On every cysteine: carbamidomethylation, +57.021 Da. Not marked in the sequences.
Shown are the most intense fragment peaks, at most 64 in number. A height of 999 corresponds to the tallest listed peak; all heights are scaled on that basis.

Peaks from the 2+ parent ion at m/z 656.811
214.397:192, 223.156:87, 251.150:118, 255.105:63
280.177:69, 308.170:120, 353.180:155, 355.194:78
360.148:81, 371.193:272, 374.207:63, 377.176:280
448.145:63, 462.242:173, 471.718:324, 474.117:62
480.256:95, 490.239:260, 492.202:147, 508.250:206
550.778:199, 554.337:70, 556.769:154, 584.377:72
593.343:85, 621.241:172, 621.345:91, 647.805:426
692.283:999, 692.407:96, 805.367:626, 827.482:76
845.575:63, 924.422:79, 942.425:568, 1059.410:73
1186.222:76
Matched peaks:
* 377.176 = y3
* 492.202 = y4
* 621.241 = y5
* 692.283 = y6
* 805.367 = y7
* 942.425 = y8
* 471.718 = y8^2+
* 556.769 = y9^2+
* 371.193 = b3
* 508.250 = b4
* 360.148 = y3-NH3
* 924.422 = y8-H2O
* 353.180 = b3-H2O
* 490.239 = b4-H2O
* 480.256 = a4
* 647.805 = p-H2O^2+
* 223.156 = int. HI-CO
* 251.150 = int. HI
* 280.177 = int. K[Acetyl]H-CO
* 308.170 = int. K[Acetyl]H
Sequence: EAK[Acetyl]HIAEDSDR
Confidence in the match: 0.99
Modifications: acetylation on K3 | Elemental formula: C53H85N17O22 | Theoretical neutral mass: 1311.6055 Da | Bonds covered: 7 of 10 | Source protein: Tropomyosin beta chain (TPM2, P07951) | Position in protein: 150-160 | Organism: Homo sapiens | Measured neutral mass: 1311.607 Da | Residues whose order the peaks leave open: E1-A2, S9-R11

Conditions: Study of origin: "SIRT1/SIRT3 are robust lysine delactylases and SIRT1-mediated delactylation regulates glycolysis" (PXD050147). The sample derives from Homo sapiens. Sample details: strain: HepG2; material: cells; health: hepatoblastoma; genotype: wild type; extract: lysine acetylation peptide enrichment (pan anti-Kac). Proteins were subjected to digestion with trypsin. Instrument: Q Exactive HF; fragmentation: HCD.